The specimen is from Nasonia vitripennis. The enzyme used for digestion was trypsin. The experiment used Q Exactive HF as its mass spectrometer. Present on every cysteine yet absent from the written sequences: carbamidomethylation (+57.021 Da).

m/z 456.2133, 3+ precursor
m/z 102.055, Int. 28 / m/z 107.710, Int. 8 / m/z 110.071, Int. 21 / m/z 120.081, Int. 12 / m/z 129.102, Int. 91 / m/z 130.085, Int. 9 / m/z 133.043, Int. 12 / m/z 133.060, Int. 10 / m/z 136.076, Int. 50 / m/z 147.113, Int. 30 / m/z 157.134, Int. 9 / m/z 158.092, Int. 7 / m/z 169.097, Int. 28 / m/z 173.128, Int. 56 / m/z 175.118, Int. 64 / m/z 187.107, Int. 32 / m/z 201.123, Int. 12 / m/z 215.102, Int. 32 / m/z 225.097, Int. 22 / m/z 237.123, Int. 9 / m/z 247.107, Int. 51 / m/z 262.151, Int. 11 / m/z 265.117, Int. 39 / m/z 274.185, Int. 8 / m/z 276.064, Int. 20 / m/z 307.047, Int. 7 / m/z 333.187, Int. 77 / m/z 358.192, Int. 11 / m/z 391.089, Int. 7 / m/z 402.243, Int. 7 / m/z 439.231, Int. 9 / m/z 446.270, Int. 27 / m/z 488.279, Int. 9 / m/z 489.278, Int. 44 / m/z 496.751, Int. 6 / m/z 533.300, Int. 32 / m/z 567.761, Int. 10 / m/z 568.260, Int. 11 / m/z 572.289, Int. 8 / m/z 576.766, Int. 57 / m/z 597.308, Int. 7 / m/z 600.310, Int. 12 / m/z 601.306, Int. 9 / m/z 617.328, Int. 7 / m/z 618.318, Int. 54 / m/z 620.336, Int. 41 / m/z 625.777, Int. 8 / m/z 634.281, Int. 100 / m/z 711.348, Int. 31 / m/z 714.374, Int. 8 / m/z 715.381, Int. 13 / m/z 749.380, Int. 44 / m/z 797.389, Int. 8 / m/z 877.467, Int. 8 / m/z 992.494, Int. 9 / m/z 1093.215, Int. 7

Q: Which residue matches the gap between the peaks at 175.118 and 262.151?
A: With a residue mass of 87.032, serine (S) matches the gap of 87.033.

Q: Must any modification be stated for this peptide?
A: No, there is none to report.

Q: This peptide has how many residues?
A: Residues: 12.

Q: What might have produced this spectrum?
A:
1. VDCDKESSIASR	99%

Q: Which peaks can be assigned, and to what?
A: 102.055 -> immonium E; 133.043 -> immonium C(cam); 158.092 -> y1-17; 173.128 -> internal-SI-28; 175.118 -> y1; 187.107 -> a2; 201.123 -> internal-SI; 215.102 -> b2; 262.151 -> y2; 276.064 -> internal-DC; 333.187 -> y3; 391.089 -> internal-DCD; 446.270 -> y4; 496.751 -> y9^2; 533.300 -> y5; 567.761 -> y10-18^2; 568.260 -> y10-17^2; 576.766 -> y10^2; 620.336 -> y6; 625.777 -> y11-17^2; 634.281 -> y11^2; 749.380 -> y7; 877.467 -> y8; 992.494 -> y9